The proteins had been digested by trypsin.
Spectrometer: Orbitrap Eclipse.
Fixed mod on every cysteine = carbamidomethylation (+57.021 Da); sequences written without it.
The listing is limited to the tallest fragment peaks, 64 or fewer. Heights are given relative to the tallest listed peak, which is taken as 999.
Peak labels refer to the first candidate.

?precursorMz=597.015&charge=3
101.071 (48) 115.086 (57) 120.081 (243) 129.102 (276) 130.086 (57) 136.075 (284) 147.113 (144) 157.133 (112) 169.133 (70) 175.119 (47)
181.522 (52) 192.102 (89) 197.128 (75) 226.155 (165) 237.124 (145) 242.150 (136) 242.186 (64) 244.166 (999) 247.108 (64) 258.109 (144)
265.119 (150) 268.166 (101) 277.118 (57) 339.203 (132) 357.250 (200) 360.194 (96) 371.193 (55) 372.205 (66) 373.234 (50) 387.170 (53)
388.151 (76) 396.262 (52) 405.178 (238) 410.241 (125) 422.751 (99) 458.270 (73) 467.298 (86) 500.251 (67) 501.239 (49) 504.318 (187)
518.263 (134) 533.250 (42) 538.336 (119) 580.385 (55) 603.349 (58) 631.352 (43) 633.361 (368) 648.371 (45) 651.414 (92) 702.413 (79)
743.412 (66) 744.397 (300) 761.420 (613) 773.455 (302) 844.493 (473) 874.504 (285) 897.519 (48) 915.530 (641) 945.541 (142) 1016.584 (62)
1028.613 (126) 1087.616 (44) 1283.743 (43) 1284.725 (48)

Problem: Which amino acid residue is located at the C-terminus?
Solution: That is lysine (K).

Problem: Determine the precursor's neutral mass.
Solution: (m/z − 1.00728) × 3 = 1788.023 Da.

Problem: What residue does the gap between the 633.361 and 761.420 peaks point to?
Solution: gap=128.059; residue=glutamine (Q); residue mass=128.059

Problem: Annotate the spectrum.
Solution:
mz,ion
147.113,y1 +K
244.166,y2 +P
357.250,y3 +L
504.318,y4 +F
633.361,y5 +E
761.420,y6 +Q
874.504,y7 +L
945.541,y8 +A
1016.584,y9 +A
1087.616,y10 +A
1283.743,y12 +PV
265.119,b2 +YT
603.349,b5 +LKP
702.413,b6 +V
773.455,b7 +A
844.493,b8 +A
422.751,b8++
915.530,b9 +A
458.270,b9++
1028.613,b10 +L
129.102,y1-H2O
130.086,y1-NH3
226.155,y2-H2O
743.412,y6-H2O
744.397,y6-NH3
372.205,y6-H2O++
247.108,b2-H2O
360.194,b3-H2O
897.519,b9-H2O
237.124,a2
169.133,internal PV-CO
197.128,internal PV
242.150,internal LQ
242.186,internal LK
258.109,internal QE
268.166,internal PVA
277.118,internal EF
339.203,internal PVAA
371.193,internal LQE
396.262,internal KPVA
405.178,internal QEF
410.241,internal PVAAA
518.263,internal LQEF
101.071,imm(Q)
120.081,imm(F)
136.075,imm(Y)

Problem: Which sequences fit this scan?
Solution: YTLKPVAAALQEFLPK, secure, 99%

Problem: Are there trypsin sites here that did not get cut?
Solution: There are none.